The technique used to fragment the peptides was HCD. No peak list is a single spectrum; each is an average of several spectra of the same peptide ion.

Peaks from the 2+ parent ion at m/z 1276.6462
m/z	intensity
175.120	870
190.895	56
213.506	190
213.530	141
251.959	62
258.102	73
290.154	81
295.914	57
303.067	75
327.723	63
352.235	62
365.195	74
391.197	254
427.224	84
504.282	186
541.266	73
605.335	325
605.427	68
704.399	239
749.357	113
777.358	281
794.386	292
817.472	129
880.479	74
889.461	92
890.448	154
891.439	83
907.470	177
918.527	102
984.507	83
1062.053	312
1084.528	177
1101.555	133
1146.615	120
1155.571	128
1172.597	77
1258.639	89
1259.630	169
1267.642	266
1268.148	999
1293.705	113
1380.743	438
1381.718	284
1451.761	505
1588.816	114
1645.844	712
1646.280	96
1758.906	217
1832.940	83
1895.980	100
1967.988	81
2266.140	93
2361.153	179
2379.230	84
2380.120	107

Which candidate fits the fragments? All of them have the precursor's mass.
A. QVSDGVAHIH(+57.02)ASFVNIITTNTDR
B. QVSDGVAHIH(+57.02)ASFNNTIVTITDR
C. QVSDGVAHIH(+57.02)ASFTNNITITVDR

QVSDGVAHIH(+57.02)ASFNNTIVTITDR (B).

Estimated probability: 0.99
Assigned peaks:
m/z 175.120: y1
m/z 290.154: y2
m/z 365.195: int. GVAH
m/z 391.197: y3
m/z 504.282: y4
m/z 605.335: y5
m/z 704.399: y6
m/z 777.358: b8-NH3
m/z 794.386: b8
m/z 817.472: y7
m/z 889.461: b9-H2O
m/z 890.448: b9-NH3
m/z 891.439: b9-NH3 isotope
m/z 907.470: b9
m/z 918.527: y8
m/z 1062.053: y19++
m/z 1084.528: b10-NH3
m/z 1101.555: b10
m/z 1146.615: y10
m/z 1155.571: b11-NH3
m/z 1172.597: b11
m/z 1259.630: b12
m/z 1267.642: prec-H2O++
m/z 1268.148: prec-NH3++
m/z 1293.705: y11
m/z 1380.743: y12
m/z 1451.761: y13
m/z 1645.844: y14
m/z 1758.906: y15
m/z 1895.980: y16
m/z 2361.153: b22-NH3